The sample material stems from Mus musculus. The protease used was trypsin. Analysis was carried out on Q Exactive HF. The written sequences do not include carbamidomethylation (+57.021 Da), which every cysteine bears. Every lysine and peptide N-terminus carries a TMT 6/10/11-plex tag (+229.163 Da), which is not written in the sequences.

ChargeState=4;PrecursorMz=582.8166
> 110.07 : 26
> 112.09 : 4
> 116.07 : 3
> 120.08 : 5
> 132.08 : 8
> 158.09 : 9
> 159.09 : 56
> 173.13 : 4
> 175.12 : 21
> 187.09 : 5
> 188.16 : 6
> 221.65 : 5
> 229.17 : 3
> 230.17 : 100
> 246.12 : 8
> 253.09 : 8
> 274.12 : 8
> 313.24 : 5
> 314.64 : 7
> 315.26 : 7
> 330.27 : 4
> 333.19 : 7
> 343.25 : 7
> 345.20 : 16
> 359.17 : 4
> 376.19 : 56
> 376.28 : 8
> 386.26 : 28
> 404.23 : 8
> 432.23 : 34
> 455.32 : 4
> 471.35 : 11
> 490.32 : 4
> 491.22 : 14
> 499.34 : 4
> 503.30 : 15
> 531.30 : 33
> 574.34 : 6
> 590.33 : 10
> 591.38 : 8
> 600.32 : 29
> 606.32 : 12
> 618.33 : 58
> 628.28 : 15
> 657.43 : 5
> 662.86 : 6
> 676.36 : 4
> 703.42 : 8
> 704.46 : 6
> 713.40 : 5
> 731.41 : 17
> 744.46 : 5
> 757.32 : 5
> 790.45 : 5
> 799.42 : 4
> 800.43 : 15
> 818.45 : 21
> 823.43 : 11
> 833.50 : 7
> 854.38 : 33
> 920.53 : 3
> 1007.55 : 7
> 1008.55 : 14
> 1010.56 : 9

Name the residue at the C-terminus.
Arginine, i.e. R.

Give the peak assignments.
y1 +R 175.12 | y4 +GGS 376.19 | y5 +D 491.22 | y6 +H 628.28 | y6^2+ 314.64 | y7 +E 757.32 | y8 +P 854.38 | y9^2+ +K 606.32 | y10^2+ +L 662.86 | y12^2+ +SW 799.42 | b1 +D 345.20 | b2 +S 432.23 | b3 +V 531.30 | b4 +S 618.33 | b5 +L 731.41 | b6 +S 818.45 | y1-NH3 158.09 | y4-NH3 359.17 | b4-H2O 600.32 | b5-H2O 713.40 | b6-H2O 800.43 | a2 404.23 | a3 503.30 | a4 590.33 | a5 703.42 | a6 790.45 | internal SW-CO 246.12 | internal HD 253.09 | internal SW 274.12 | internal KP 455.32 | internal LK 471.35 | internal WLK 657.43 | internal SWLK 744.46 | imm(H) 110.07 | imm(R-NH3) 112.09 | imm(W) 159.09 | cleaved tag 230.17

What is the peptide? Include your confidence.
DSVSLSWLKPEHDGGSR - very strong, 99%

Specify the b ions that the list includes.
b1, b2, b3, b4, b5 and b6.

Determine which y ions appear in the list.
y1, y4, y5, y6, y7, y8, y9, y10 and y12.